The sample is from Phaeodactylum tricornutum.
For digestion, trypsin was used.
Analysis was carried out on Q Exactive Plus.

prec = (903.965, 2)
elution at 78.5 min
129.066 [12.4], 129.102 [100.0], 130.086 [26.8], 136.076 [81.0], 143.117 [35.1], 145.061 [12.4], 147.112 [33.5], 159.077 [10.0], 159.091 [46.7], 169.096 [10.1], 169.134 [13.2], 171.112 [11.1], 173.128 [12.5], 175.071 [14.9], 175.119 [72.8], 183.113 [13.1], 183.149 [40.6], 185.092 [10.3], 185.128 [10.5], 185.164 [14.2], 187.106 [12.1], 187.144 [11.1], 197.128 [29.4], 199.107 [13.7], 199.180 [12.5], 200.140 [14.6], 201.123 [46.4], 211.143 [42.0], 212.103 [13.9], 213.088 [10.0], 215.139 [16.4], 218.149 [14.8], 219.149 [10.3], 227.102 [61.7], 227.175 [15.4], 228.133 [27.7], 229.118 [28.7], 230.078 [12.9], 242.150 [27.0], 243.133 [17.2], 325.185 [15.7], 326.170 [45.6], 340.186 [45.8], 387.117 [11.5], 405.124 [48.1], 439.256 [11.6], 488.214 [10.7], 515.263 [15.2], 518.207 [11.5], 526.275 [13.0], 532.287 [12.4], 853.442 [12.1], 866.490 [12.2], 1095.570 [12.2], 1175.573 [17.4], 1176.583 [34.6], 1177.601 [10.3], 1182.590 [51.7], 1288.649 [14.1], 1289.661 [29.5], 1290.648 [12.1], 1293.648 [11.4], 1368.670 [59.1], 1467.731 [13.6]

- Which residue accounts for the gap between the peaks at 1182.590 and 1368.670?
  That is a gap of 186.080, so it matches tryptophan (W) (residue mass 186.079).

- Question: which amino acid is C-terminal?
  Arginine, symbol R.

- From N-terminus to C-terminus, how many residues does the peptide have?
  15 residues in total.

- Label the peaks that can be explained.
  W immonium = 159.091, y1 = 175.119, a2 = 183.149, b2 = 211.143, int(PEV) = 326.170, b3 = 340.186, b4 = 439.256, y4 = 526.275, y7 = 866.490, y9 = 1095.570, y10 = 1182.590, y11 = 1368.670, y12 = 1467.731

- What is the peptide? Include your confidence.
  LPEVWSNDQVLGFFR
Certainty: 0.99

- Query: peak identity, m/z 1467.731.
  m/z 1467.731, ion y12, the last 12 residues (VWSNDQVLGFFR), charge 1+.

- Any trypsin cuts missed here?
  There are none.

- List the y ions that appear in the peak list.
  y1, y4, y7, y9, y10, y11 and y12.

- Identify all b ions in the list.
  b2, b3 and b4.